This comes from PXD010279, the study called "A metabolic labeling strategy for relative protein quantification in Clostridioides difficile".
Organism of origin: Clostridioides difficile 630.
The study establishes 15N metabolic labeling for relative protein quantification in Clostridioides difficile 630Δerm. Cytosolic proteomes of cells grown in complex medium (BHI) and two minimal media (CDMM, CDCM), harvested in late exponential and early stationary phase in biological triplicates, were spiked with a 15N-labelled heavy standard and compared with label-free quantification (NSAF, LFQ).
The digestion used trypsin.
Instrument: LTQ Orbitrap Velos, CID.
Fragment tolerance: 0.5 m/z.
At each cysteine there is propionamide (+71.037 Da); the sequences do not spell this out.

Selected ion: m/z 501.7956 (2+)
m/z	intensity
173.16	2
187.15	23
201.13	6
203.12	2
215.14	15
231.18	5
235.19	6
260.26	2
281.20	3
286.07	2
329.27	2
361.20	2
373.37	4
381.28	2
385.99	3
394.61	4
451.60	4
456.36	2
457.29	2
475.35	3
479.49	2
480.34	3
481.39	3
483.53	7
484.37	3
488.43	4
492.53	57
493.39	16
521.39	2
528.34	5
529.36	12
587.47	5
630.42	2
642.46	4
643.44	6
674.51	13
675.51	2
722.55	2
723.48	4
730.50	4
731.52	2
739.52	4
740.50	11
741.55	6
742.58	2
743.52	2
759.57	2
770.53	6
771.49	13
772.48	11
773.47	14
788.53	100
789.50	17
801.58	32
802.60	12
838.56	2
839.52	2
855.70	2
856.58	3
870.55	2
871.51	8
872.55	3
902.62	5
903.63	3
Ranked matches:
* TLNSVDLIK (secure)
Elemental formula: C44H79N11O15
Calculated monoisotopic mass: 1001.5757 Da
Precursor error: +0.9 ppm
Share of listed intensity explained: 53%
Bonds covered: 7 of 8
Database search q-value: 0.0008
Source protein: Xanthine dehydrogenase subunit XdhD,molybdopterin-binding (XdhD, Q188G6)
Species: Clostridioides difficile
Fragment matches:
mz,ion
788.53,y7
492.53,precursor-H2O^2
187.15,a2
789.50,y7 M+1
215.14,b2
771.49,y7-NH3
674.51,y6
770.53,y7-H2O
587.47,y5
488.43,y4
373.37,y3
856.58,b8
839.52,b8-NH3
329.27,b3
838.56,b8-H2O
260.26,y2
630.42,b6
675.51,y6 M+1